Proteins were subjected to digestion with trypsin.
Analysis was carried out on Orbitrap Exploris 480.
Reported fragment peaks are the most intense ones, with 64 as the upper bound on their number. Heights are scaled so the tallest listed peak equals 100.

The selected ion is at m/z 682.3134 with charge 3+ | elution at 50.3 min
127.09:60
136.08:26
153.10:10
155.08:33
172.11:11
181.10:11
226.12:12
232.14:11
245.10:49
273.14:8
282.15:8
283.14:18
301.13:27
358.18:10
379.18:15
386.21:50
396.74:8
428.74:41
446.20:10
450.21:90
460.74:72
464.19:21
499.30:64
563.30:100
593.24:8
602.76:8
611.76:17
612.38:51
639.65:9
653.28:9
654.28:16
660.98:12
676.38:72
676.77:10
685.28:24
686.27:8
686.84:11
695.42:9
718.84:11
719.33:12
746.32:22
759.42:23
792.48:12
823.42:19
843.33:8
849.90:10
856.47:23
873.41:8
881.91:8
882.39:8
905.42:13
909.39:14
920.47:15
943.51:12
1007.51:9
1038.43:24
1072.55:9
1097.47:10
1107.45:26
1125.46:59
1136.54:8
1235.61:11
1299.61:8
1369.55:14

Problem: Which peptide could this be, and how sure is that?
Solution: GPQYYHYESPM(ox)ILAM(ox)GR, 0.99

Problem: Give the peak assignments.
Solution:
a2 127.09
Y immonium 136.08
b2 155.08
PQ internal 226.12
y2 232.14
PM(ox) internal 245.10
YH-CO internal 273.14
y5++ 282.15
b3 283.14
YH internal 301.13
PM(ox)I internal 358.18
y3 379.18
y4-CH4SO 386.21
y8-CH4SO++ 428.74
b4 446.20
y4 450.21
y8++ 460.74
YYH internal 464.19
y5-CH4SO 499.30
y5 563.30
b10-H2O++ 602.76
b10++ 611.76
y6-CH4SO 612.38
precursor-CH4SO+++ 660.98
y6 676.38
b11++ 685.28
y12-CH4SO++ 686.84
y12++ 718.84
y12++ iso1 719.33
b6 746.32
y7-CH4SO 759.42
y7 823.42
y14-CH4SO++ 849.90
y8-CH4SO 856.47
y14++ 881.91
b7 909.39
y8 920.47
y9 1007.51
b8 1038.43
y10-CH4SO 1072.55
a9 1097.47
b9-H2O 1107.45
b9 1125.46
y10 1136.54
y11-CH4SO 1235.61
y11 1299.61
b11 1369.55

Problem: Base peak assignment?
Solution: Identity of m/z 563.30: y5 - the last 5 residues (LAMGR), charge 1+.